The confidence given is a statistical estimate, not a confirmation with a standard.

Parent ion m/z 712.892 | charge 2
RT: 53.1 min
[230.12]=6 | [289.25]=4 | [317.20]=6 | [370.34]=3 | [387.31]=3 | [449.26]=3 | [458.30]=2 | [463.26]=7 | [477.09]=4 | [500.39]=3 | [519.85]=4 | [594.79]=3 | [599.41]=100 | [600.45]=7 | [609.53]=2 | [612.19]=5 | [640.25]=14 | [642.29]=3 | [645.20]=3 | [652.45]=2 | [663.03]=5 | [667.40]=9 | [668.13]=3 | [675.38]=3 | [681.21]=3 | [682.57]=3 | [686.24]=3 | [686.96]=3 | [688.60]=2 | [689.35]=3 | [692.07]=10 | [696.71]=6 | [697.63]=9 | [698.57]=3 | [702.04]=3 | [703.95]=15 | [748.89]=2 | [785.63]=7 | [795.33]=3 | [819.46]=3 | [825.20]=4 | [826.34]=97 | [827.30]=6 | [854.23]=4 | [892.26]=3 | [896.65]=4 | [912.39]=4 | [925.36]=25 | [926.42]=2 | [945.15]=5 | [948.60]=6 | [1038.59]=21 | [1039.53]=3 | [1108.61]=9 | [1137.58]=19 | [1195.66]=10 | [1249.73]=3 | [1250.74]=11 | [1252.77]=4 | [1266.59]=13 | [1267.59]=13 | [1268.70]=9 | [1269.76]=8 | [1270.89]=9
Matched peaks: 387.31: y3, 500.39: y4, 599.41: y5, 785.63: y7, 948.60: y8, 1108.61: y9, 317.20: b1, 477.09: b2, 640.25: b3, 826.34: b5, 925.36: b6, 1038.59: b7, 1137.58: b8, 1250.74: b9, 370.34: y3-NH3, 289.25: a1, 449.26: a2, 703.95: parent-H2O²⁺, 600.45: y5 iso1, 827.30: b5 iso1, 926.42: b6 iso1, 1039.53: b7 iso1
Sequence: [TMT6plex]-SC[Carbamidomethyl]YADVIVLR [99%]
Matched intensity: 64%; Bonds covered: 8 of 9; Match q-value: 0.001; Taxon: Mus musculus; Measured neutral mass: 1423.769 Da; Peptide ends: one end was not made by the enzyme; Residues the ladder does not order: A4-D5

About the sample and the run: The study covers Homo sapiens and Mus musculus. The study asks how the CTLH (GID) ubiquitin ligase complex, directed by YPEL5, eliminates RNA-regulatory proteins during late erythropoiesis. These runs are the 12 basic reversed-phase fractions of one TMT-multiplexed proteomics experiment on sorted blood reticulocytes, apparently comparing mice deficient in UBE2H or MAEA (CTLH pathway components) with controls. The sample: material: sorted blood reticulocytes; method: TMT multiplexed, SPS-MS3 with FAIMS; fraction: BPRP fraction 06. The enzyme used for digestion was trypsin. The fragmentation method was CID. MS2 resolution: low (0.5 m/z tolerance).